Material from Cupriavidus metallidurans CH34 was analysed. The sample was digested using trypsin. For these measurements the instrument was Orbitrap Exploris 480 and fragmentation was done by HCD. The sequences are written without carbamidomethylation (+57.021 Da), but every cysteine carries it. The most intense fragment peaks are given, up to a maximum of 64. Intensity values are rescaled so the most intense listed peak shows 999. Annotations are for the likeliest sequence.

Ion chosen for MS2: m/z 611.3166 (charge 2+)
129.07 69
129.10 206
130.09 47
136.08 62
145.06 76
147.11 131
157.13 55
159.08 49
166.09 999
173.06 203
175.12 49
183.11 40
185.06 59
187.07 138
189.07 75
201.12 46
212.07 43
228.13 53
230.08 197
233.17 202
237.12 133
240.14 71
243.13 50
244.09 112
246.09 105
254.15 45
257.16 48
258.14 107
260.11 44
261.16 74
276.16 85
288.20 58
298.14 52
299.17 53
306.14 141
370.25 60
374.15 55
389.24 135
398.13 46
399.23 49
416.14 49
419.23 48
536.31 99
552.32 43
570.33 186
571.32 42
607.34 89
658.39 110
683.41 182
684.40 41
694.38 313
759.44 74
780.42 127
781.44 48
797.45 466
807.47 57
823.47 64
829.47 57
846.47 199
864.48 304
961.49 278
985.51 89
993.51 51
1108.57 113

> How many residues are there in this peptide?
Residues: 11.

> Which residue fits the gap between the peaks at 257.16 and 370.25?
It works out to 113.09, which fits leucine or isoleucine (L/I) (residue mass 113.08).

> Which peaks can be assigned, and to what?
mz,ion
166.09,y1 +F
237.12,y2 +A
257.16,b2 +KQ
370.25,b3 +I
570.33,b5 +EA
683.41,b6 +L
797.45,b7 +N
399.23,b7^2+
985.51,b9 +MG
240.14,b2-NH3
552.32,b5-H2O
780.42,b7-NH3
260.11,int MGA
299.17,int ALN
374.15,int NMGA

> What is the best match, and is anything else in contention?
KQIEALNMGAF - 99%